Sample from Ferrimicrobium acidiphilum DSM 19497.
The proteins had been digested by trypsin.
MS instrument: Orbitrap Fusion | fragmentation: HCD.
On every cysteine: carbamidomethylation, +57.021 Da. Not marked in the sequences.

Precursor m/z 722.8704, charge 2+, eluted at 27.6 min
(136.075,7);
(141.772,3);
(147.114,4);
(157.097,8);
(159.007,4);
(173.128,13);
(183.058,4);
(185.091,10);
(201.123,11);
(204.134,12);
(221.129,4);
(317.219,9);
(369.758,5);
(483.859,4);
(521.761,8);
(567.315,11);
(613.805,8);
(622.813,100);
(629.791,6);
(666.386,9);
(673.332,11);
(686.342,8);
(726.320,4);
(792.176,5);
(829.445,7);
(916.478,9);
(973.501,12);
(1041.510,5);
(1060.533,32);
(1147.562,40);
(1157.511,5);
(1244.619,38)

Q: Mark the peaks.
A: y1 = 147.114, y2 = 204.134, y3 = 317.219, y5 = 567.315, y6 = 666.386, y7 = 829.445, y8 = 916.478, y9 = 973.501, y10 = 1060.533, y11 = 1147.562, y12 = 1244.619, y12^2 = 622.813, y13^2 = 673.332, b2 = 201.123, y10-18^2 = 521.761, y12-18^2 = 613.805, a2 = 173.128, int(PS-28) = 157.097, int(PS) = 185.091, immonium Y = 136.075

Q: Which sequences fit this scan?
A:
- VTPSSGSYVSYIGK: confident

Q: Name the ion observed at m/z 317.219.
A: mz=317.219; ion=y3; description=the last 3 residues (IGK), charge 1+

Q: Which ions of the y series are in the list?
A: y1, y2, y3, y5, y6, y7, y8, y9, y10, y11, y12 and y13.